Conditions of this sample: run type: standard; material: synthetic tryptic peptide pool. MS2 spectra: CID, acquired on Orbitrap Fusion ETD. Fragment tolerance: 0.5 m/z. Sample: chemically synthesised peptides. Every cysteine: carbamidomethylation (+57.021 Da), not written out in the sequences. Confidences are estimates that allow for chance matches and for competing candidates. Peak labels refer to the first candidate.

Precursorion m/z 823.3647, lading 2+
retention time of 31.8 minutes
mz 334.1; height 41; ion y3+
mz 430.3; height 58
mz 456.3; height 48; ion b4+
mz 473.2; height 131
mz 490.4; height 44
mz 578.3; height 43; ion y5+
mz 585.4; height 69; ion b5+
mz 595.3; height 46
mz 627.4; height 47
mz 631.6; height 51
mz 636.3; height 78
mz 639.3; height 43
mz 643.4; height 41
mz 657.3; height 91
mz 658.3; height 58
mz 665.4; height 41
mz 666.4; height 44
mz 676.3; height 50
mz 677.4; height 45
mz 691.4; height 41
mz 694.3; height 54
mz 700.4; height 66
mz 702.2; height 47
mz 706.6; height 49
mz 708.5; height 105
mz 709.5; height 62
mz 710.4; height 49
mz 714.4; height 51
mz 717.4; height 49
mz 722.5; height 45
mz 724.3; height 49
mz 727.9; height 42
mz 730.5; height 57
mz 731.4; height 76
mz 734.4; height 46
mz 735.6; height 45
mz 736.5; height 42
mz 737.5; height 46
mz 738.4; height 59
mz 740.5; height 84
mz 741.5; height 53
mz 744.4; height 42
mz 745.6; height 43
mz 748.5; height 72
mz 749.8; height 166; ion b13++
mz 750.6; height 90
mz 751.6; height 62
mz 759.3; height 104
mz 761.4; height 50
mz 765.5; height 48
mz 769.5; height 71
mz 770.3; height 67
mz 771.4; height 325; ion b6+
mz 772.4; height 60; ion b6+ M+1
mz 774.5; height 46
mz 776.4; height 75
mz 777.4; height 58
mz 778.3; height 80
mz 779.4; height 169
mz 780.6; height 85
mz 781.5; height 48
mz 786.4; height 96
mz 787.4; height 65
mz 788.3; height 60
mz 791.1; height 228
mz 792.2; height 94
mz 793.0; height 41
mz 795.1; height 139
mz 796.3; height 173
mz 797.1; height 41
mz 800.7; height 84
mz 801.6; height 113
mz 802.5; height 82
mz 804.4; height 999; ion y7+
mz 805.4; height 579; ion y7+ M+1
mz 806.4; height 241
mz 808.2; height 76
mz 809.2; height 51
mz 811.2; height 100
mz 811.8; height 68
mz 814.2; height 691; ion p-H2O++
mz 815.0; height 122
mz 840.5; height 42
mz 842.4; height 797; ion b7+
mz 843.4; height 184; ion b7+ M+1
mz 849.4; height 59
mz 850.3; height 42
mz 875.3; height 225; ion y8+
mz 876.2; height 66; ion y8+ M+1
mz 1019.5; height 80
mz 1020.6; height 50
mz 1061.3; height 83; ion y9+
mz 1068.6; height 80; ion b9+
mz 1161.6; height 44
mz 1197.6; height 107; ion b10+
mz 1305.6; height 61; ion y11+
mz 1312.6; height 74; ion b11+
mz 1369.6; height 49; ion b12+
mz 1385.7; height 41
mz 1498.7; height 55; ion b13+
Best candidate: KVIDEWAPEEDGEE - confident, 99%
PTMs: none; Calculated mass: 1644.7155 Da; Precursor error: -0.4 ppm; Intensity explained: 46%; Cleavages seen: 10 of 13; Precursor neutral mass: 1644.715 Da; Peptide ends: one end was not made by the enzyme; Order not fixed by the main ion series: K1-I3, P8-E9